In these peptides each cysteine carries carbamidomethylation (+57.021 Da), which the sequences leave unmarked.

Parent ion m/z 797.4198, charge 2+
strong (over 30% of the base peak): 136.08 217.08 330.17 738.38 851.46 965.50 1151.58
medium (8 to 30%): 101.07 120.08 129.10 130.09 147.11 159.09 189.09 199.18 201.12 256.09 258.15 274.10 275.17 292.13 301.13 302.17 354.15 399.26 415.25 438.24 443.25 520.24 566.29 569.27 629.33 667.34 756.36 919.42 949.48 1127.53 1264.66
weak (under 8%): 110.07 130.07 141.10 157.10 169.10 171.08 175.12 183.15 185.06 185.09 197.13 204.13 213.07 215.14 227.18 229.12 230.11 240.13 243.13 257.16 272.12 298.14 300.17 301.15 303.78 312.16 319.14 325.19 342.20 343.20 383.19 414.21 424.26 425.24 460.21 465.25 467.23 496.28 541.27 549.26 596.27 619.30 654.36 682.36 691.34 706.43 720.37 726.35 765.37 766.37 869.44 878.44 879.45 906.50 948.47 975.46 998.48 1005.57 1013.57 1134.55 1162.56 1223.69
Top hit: TEVLWNLATQYQK (0.99)
Modifications: none
Molecular formula: C73H112N18O22
Calculated monoisotopic mass: 1592.8199 Da
Explained intensity: 57%
Backbone bonds with an ion: 10 of 12
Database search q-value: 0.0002
From protein: Uncharacterized protein LOC116288498 isoform X1 (LOC116288498, A0A6P8HF14)
Location: 648-660
Precursor neutral mass: 1592.825 Da
Residues whose order the peaks leave open: T1-V3
Explained peaks:
| m/z | ion |
|---|---|
| 330.17 | b3 |
| 1151.58 | y9 |
| 965.50 | y8 |
| 738.38 | y6 |
| 851.46 | y7 |
| 136.08 | Y immonium |
| 438.24 | y3 |
| 667.34 | y5 |
| 159.09 | W immonium |
| 147.11 | y1 |
| 1264.66 | y10 |
| 129.10 | y1-18 |
| 443.25 | b4 |
| 566.29 | y4 |
| 130.09 | y1-17 |
| 275.17 | y2 |
| 258.15 | y2-17 |
| 302.17 | a3 |
| 292.13 | int(QY) |
| 101.07 | Q immonium |
| 301.13 | int(WN) |
| 629.33 | b5 |
| 415.25 | a4 |
| 414.21 | int(LWN) |
| 948.47 | y8-17 |
| 1134.55 | y9-17 |
| 549.26 | y4-17 |
| 300.17 | int(LW) |
| 312.16 | b3-18 |
| 301.15 | int(ATQ) |
| 720.37 | y6-18 |
| 726.35 | b6-17 |
| 257.16 | y2-18 |
| 342.20 | int(EVL) |
| 425.24 | b4-18 |
| 230.11 | int(TQ) |
Looks chimeric with: DIHVNWIAYENLPAEMNTEK (3+, m/z 796.39): b2 229.12, b4 465.25, b6 765.37, y8 919.42, b8 949.48

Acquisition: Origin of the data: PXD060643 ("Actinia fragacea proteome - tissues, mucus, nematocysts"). The biological material was derived from Actinia fragacea. Digestion of the proteins employed trypsin. Instrument used: Q Exactive HF. Fragmentation used: HCD.